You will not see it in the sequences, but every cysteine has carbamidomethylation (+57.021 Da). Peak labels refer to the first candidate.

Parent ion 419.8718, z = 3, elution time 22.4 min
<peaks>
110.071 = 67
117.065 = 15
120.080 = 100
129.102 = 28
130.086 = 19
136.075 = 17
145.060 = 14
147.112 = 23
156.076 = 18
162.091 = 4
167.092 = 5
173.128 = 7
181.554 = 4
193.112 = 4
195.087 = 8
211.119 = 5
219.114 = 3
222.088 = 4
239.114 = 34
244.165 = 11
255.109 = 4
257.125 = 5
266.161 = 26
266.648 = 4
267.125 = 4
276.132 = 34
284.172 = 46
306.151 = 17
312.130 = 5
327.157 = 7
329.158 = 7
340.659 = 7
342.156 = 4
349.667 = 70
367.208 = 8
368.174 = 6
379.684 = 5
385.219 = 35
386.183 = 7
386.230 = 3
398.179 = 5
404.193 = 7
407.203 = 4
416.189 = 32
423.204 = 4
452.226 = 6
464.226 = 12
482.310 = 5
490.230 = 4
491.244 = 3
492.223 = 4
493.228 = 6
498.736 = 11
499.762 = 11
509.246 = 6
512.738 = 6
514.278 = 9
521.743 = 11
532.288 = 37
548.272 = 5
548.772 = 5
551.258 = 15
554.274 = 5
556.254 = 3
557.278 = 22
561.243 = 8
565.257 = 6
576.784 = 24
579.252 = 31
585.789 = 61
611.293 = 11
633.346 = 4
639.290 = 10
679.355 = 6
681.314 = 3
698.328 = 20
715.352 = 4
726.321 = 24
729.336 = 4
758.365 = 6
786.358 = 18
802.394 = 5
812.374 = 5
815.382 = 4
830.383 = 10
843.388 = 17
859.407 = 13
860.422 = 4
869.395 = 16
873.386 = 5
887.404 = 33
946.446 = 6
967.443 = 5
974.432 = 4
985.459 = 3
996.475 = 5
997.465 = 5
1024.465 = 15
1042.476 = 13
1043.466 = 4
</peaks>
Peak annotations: y(1) = 147.112 | y(2) = 284.172 | y(3) = 385.219 | y(3)²⁺ = 193.112 | y(4) = 532.288 | y(4)²⁺ = 266.648 | y(5) = 679.355 | y(7)²⁺ = 499.762 | y(8)²⁺ = 557.278 | y(9)²⁺ = 585.789 | b(2) = 145.060 | b(4) = 416.189 | b(5) = 579.252 | b(6) = 726.321 | b(7) = 873.386 | b(8) = 974.432 | b(9)²⁺ = 556.254 | y(1)-H2O = 129.102 | y(1)-NH3 = 130.086 | y(2)-H2O = 266.161 | y(3)-H2O = 367.208 | y(4)-H2O = 514.278 | y(8)-H2O²⁺ = 548.272 | y(9)-H2O²⁺ = 576.784 | b(4)-H2O = 398.179 | b(5)-H2O = 561.243 | a(2) = 117.065 | a(5) = 551.258 | a(6) = 698.328 | a(8) = 946.446 | int TH-CO = 211.119 | int TH = 239.114 | int GDR = 329.158 | int FTH-H2O = 368.174 | int FTH = 386.183 | int GDRY = 492.223 | Imm-H = 110.071 | Imm-F = 120.080 | Imm-Y = 136.075 | y(8)-H2O²⁺ isotope = 548.772
Candidate sequences: {"SGDRYFFTHK": 0.99}
Precursor mass error: -0.2 ppm
Share of listed intensity explained: 60%
Cleavages seen: 9 of 9
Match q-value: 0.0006
Stretches of unproven order: none

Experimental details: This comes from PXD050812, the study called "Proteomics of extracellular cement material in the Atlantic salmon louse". In terms of species, the sample is from Lepeophtheirus salmonis. Sample conditions: material: cement (egg string material); time: adult female; extract: SDS-PAGE gel band at 100 kDa. Enzyme used for proteolysis: trypsin. Precursors were fragmented using HCD; instrument: Orbitrap Eclipse.